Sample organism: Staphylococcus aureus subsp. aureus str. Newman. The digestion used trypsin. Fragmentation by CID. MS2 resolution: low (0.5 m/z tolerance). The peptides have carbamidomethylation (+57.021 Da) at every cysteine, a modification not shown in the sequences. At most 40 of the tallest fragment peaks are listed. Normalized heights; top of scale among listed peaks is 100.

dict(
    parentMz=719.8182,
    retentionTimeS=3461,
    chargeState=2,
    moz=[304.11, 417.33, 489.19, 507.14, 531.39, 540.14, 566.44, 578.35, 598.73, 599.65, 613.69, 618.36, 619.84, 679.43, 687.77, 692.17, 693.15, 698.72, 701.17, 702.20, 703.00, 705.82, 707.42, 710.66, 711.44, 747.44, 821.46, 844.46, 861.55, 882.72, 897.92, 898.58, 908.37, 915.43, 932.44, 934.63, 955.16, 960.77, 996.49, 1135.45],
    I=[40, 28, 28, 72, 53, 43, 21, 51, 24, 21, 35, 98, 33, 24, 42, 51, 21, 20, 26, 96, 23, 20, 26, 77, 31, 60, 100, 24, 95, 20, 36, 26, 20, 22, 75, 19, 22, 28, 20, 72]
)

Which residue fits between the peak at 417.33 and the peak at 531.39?
Here the gap is 114.06, a match for asparagine (N) with its residue mass of 114.04.

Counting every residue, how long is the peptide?
It contains 12 residues.

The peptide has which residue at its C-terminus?
R, arginine.

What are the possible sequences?
  (-17.03)-QTFM(+15.99)ANESNIER (0.99)

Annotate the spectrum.
y_2 at 304.11 | y_3 at 417.33 | b_4-18 at 489.19 | b_4 at 507.14 | y_4 at 531.39 | b_5 at 578.35 | y_10(2+) at 613.69 | y_5 at 618.36 | b_6 at 692.17 | b_6 isotope at 693.15 | prec-18(2+) at 710.66 | y_6 at 747.44 | b_7 at 821.46 | y_7-17 at 844.46 | y_7 at 861.55 | b_8 at 908.37 | y_8-17 at 915.43 | y_8 at 932.44 | b_10 at 1135.45

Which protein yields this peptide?
Large ribosomal subunit protein uL13 (rplM, A6QJ60), residues 3 to 14.

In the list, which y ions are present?
y2, y3, y4, y5, y6, y7, y8 and y10.